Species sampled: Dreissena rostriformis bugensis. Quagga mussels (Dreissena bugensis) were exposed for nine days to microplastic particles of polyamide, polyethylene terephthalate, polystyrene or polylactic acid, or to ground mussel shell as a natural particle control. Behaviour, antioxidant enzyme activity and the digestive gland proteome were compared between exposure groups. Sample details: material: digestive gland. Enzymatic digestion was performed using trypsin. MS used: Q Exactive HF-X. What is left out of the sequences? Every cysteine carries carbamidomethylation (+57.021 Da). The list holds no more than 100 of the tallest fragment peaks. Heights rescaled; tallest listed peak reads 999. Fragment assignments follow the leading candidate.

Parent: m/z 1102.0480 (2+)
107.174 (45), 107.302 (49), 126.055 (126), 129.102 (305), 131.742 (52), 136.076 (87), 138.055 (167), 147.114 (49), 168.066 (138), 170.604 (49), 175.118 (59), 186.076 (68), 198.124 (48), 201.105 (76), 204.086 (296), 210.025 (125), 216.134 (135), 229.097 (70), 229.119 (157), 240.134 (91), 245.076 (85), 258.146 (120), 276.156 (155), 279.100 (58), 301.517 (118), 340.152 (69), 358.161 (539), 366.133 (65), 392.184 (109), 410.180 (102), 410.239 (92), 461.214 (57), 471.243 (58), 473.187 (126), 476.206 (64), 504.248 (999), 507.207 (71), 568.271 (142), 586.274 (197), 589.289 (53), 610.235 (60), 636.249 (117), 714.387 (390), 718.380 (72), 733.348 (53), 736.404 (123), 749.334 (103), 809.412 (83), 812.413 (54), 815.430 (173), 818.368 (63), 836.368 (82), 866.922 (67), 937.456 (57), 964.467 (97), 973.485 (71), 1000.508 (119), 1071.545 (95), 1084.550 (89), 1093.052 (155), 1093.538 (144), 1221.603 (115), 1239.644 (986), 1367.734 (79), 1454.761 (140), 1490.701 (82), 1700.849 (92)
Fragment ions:
y1	147.114
y2	276.156
y4	504.248
y6	714.387
y7	815.430
y9	1000.508
y10	1071.545
y12	1239.644
y13	1367.734
y14	1454.761
y15^2+	809.412
y16^2+	866.922
b2	229.119
b3	358.161
b4	471.243
b5	586.274
b6	749.334
b7	836.368
b8	964.467
y1-H2O	129.102
y2-H2O	258.146
b3-H2O	340.152
b5-H2O	568.271
b7-H2O	818.368
precursor-H2O^2+	1093.052
precursor-NH3^2+	1093.538
internal SK-H2O	198.124
internal SK	216.134
internal PAA	240.134
internal DE	245.076
internal DY	279.100
internal IDY	392.184
internal DEID	473.187
immonium Y	136.076
Sequence: LDEIDYSKPAAGQTPLPMEK
Match probability: 0.99
Modifications: none
Formula: C97H155N23O33S
Calculated monoisotopic mass: 2202.0878 Da
Protein match: succinate dehydrogenase (DPMN_021450, A0A9D4NM66)
Residues the ladder does not order: L1-D2, P9-A10, G12-Q13, P15-L16, P17-M18